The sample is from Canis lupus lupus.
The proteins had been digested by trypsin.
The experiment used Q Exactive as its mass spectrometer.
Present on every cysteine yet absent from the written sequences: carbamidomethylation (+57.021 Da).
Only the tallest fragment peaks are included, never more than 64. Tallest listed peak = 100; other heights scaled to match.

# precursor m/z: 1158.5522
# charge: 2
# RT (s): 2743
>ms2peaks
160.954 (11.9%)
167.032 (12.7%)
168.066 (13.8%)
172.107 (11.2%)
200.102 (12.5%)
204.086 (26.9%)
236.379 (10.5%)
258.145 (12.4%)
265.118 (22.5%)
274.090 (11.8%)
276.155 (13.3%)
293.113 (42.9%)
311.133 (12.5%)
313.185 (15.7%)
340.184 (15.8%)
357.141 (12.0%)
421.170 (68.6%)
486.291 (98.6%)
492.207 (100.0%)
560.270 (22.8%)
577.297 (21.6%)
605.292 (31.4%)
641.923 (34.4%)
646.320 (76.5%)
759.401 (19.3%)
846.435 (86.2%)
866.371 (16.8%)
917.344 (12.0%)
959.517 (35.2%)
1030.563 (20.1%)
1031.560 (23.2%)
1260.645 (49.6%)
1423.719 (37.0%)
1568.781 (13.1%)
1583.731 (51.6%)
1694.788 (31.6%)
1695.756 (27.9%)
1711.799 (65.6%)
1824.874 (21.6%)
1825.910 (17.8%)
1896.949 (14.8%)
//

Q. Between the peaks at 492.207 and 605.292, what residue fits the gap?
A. With a residue mass of 113.084, leucine or isoleucine (L/I) matches the gap of 113.085.

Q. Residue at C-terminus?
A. The residue is lysine (K).

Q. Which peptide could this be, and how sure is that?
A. YEQAIQCYTEAISLCPIEK
Estimated probability: 99%

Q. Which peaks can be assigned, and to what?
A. 172.107 [int(QA-CO)] | 200.102 [int(QA)] | 258.145 [y2-H2O] | 265.118 [a2] | 276.155 [y2] | 293.113 [b2] | 313.185 [int(QAI)] | 340.184 [int(PIE)] | 421.170 [b3] | 486.291 [y4] | 492.207 [b4] | 577.297 [a5] | 605.292 [b5] | 646.320 [y5] | 759.401 [y6] | 846.435 [y7] | 959.517 [y8] | 1030.563 [y9] | 1031.560 [y9 isotope] | 1260.645 [y11] | 1423.719 [y12] | 1583.731 [y13] | 1694.788 [y14-NH3] | 1711.799 [y14] | 1824.874 [y15]

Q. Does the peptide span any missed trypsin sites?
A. Missed cleavages: none.

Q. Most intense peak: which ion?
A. For m/z 492.207, the assignment is b4: the first 4 residues (YEQA), charge 1+.